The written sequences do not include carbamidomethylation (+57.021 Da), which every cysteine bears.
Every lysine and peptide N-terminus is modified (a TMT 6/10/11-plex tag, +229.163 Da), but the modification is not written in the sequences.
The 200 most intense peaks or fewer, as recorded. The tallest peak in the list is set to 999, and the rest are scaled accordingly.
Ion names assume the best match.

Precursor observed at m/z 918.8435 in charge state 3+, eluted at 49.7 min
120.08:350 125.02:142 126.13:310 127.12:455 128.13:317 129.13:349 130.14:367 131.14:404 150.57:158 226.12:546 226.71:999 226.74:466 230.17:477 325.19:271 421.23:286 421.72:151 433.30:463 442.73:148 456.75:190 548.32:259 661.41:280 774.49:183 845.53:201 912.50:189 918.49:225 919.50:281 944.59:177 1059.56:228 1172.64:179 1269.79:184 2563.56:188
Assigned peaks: 433.30 y(2), 548.32 y(3), 661.41 y(4), 774.49 y(5), 845.53 y(6), 944.59 y(7), 912.50 b(7), 1059.56 b(8), 1172.64 b(9), 226.12 int PGA, 325.19 int PQV, 120.08 immonium F, 230.17 intact tag, 126.13 tag reporter, 127.12 tag reporter, 128.13 tag reporter, 129.13 tag reporter, 130.14 tag reporter, 131.14 tag reporter
Call: VNM[+15.9949]PPGAFIAENPQVVALLDGK (90%)
Modified residues: oxidation on M3 | Theoretical neutral mass: 2753.5192 Da | Precursor mass error: -3.8 ppm | Bond coverage: 9 of 21 | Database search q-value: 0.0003 | Residues the ladder does not order: V1-A7, A10-V15, G21-K22

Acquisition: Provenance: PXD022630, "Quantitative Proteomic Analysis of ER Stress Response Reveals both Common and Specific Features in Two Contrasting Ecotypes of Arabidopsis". The material is from Arabidopsis thaliana. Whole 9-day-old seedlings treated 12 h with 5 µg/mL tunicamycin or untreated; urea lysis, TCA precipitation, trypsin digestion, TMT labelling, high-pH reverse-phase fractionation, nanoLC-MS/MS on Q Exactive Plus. The sample: material: whole seedlings. The enzyme used for digestion was trypsin. Which fragmentation method? HCD.